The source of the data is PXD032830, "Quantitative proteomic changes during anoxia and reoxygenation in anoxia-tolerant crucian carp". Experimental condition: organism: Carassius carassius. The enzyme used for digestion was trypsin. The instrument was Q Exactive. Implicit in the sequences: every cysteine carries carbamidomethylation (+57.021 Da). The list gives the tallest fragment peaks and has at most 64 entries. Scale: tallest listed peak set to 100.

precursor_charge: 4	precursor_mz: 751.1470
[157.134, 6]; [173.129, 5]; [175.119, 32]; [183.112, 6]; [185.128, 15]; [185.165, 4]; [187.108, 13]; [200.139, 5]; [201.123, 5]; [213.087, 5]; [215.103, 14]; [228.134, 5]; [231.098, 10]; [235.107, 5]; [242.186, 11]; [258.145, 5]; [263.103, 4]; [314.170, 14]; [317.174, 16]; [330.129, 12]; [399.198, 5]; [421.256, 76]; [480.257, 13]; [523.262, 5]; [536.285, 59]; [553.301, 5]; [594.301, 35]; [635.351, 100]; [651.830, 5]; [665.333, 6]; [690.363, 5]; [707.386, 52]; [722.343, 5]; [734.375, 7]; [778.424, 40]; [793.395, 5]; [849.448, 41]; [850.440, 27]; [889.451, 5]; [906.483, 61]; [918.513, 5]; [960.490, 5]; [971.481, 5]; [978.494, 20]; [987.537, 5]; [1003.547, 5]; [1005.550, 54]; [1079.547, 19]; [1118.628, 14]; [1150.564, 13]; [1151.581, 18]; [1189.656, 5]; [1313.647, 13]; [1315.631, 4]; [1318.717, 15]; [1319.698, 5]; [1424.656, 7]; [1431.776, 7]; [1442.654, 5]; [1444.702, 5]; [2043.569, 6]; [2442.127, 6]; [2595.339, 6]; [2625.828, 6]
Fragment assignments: 175.119 y1; 421.256 y3; 536.285 y4; 635.351 y5; 849.448 y7; 978.494 y8; 1079.547 y9; 1150.564 y10; 1313.647 y11; 185.128 b2; 480.257 b5; 594.301 b6; 707.386 b7; 778.424 b8; 906.483 b9; 1005.550 b10; 1118.628 b11; 1189.656 b12; 1318.717 b13; 1431.776 b14; 960.490 y8-H2O; 1424.656 y12-H2O; 690.363 b7-NH3; 889.451 b9-NH3; 987.537 b10-H2O; 1003.547 b19-H2O^2; 157.134 a2; 187.108 int(VD-CO); 200.139 int(NI-CO); 213.087 int(TE-H2O); 215.103 int(VD); 228.134 int(NI); 231.098 int(TE); 235.107 int(YA); 242.186 int(LK); 258.145 int(KE); 263.103 int(DF); 314.170 int(LAE); 330.129 int(DVD)
Best match: LASHANIAQVLAELKEYATEVDVDFVR
Confidence in the match: very high
Not ruled out: none in contention
Modified residues: none; Elemental formula: C134H213N35O43; Precursor error: +1.1 ppm; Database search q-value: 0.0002; Neutral mass: 3000.559 Da; Stretches of unproven order: L1-A2, S3-A5, K15-E16, V21-D22, F25-V26